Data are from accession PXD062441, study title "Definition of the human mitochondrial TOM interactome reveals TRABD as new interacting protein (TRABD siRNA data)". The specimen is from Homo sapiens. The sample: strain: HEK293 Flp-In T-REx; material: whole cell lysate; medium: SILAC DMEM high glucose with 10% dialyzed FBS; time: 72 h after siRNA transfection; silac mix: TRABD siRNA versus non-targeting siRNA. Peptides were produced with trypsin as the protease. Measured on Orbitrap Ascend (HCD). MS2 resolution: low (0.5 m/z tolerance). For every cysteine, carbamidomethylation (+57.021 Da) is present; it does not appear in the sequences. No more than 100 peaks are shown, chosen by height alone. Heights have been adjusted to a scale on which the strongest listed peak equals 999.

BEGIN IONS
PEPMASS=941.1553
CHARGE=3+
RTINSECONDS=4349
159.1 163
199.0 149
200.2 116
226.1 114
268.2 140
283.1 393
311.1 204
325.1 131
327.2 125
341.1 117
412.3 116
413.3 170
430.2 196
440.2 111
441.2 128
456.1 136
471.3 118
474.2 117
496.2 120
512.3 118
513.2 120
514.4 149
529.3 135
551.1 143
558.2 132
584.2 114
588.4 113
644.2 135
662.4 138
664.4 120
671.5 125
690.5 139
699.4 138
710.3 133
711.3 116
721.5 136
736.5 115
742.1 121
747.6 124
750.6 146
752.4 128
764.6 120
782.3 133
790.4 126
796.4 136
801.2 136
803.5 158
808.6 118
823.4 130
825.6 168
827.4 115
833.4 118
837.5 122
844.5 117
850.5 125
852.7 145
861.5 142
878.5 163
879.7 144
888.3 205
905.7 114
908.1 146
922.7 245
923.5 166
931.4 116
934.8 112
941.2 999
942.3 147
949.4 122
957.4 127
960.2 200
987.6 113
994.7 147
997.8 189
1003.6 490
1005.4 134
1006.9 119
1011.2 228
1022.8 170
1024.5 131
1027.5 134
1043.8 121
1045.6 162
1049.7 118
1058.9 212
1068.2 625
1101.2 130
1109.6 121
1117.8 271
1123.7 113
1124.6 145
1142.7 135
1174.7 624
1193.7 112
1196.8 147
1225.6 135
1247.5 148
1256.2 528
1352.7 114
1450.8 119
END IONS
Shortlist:
1. FYYNVESCGSLR(+10)PETIVLSALSGLK(+8) | 99%
Modifications: a heavy SILAC label on R12 and a heavy SILAC label on K25 | Monoisotopic mass: 2820.4487 Da | Bond coverage: 11 of 24 | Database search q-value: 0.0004 | Measured neutral mass: 2820.444 Da
Interpreted peaks:
268.2 → y2
325.1 → y3
412.3 → y4
796.4 → y8
1109.6 → y11
960.2 → y18(2+)
1003.6 → y19(2+)
1068.2 → y20(2+)
1117.8 → y21(2+)
1174.7 → y22(2+)
1256.2 → y23(2+)
311.1 → b2
474.2 → b3
588.4 → b4
878.5 → y9-NH3
456.1 → b3-H2O
283.1 → a2